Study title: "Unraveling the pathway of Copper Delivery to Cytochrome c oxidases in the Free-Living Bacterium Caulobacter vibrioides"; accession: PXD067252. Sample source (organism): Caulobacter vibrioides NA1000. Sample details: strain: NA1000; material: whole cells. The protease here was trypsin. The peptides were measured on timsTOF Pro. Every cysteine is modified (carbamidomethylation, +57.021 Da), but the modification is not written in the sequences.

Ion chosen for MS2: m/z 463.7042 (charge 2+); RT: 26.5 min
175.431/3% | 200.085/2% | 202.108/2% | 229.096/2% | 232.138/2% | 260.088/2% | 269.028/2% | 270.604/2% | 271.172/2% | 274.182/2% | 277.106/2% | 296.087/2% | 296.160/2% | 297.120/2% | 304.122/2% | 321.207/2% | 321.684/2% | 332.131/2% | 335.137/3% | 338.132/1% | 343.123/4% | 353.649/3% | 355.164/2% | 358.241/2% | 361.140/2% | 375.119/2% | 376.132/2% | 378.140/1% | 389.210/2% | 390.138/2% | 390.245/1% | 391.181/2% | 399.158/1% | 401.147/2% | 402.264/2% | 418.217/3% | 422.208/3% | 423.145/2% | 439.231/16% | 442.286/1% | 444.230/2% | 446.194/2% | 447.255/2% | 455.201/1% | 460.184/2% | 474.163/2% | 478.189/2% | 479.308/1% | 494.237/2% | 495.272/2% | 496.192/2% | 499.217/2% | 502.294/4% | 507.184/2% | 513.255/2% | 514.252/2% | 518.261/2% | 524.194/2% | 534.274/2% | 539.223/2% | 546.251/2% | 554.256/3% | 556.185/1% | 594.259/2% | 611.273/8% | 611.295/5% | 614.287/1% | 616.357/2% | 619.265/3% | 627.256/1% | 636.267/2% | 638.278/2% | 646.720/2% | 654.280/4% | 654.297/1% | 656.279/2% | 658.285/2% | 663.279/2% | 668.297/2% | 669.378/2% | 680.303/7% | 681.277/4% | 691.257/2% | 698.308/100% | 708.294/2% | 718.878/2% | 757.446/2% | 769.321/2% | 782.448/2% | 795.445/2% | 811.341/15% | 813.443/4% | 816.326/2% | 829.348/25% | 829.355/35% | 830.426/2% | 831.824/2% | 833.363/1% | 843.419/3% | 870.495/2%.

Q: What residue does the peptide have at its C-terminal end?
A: Arginine (R).

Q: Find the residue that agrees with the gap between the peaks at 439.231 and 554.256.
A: Delta = 115.025; match: aspartate (D) (residue mass 115.027).

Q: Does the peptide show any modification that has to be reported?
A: No.

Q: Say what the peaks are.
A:
439.231 y3 +TYR
554.256 y4 +D
611.273 y5 +G
698.308 y6 +S
829.348 y7 +M
422.208 y3-NH3
594.259 y5-NH3
680.303 y6-H2O
681.277 y6-NH3
811.341 y7-H2O
260.088 int SGD

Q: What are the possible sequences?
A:
  PMSGDTYR - 0.99

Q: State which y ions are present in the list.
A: y3, y4, y5, y6 and y7.

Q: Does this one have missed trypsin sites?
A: No site was missed.

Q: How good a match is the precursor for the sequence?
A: -2.7 ppm, based on a calculated m/z of 463.7055.